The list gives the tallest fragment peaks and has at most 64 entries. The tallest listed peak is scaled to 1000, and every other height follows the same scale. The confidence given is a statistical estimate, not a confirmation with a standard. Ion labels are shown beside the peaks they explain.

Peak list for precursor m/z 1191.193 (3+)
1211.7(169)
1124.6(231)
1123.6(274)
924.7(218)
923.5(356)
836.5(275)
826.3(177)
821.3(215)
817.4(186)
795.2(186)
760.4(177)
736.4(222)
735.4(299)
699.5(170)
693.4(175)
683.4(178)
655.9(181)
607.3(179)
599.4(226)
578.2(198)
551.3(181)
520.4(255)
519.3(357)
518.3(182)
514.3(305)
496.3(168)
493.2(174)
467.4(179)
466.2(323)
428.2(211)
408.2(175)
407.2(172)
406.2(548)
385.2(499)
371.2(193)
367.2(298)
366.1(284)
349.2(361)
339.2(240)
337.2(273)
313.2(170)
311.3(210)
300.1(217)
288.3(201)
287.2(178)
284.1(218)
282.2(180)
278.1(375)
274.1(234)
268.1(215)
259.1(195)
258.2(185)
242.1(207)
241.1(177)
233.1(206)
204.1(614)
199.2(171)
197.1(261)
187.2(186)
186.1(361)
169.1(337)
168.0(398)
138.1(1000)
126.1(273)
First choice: none found
Observed mass: 3570.557 Da

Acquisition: The sample originates from Mus musculus. Tandem mass spectra were obtained on Orbitrap Fusion Lumos. Fragments were measured at unit resolution, so match them within 0.5 m/z.